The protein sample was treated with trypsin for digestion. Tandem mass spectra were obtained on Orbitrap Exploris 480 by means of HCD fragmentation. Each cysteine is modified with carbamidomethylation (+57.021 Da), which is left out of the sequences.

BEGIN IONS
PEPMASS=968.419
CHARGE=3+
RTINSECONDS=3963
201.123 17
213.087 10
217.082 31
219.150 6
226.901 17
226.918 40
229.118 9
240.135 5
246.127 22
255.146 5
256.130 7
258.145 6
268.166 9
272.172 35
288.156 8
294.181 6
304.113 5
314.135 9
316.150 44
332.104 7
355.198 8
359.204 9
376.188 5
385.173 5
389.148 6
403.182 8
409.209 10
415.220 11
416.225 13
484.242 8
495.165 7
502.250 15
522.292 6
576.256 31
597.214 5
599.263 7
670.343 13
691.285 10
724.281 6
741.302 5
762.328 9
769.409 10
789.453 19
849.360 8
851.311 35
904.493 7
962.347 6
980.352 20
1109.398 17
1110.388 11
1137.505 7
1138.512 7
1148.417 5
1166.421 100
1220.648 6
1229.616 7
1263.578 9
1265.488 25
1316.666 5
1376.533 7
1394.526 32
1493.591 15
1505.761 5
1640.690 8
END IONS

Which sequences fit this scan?
TDVVSPAVCGNYFVEVGEECDCGSPR
Assignment confidence: very strong, 99%
Next best: nothing close

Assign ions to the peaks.
1166.421  y10
316.150  b3
851.311  y7
272.172  y2
1394.526  y12
217.082  b2
576.256  y5
1265.488  y11
980.352  y8
1109.398  y9
201.123  int. VE-CO
1493.591  y13
502.250  b5
416.225  y4
670.343  b7
415.220  b4
691.285  y6
769.409  b8
359.204  y3
1263.578  b12
268.166  int. PAV
229.118  int. VE
288.156  a3
484.242  b5-H2O
355.198  int. VSPA
599.263  int. PAVCGN
332.104  int. CGN
1376.533  y12-H2O
495.165  int. CGNY
256.130  int. SPA
962.347  y8-H2O
255.146  y2-NH3
376.188  int. FVE
1148.417  y10-H2O

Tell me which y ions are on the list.
y2, y3, y4, y5, y6, y7, y8, y9, y10, y11, y12 and y13.

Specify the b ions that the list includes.
b2, b3, b4, b5, b7, b8 and b12.

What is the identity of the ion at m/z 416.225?
Ion: y4. m/z: 416.225. Corresponds to the last 4 residues (GSPR), charge 1+.

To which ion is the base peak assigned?
m/z: 1166.421 | Ion: y10 | Description: the last 10 residues (GEECDCGSPR), charge 1+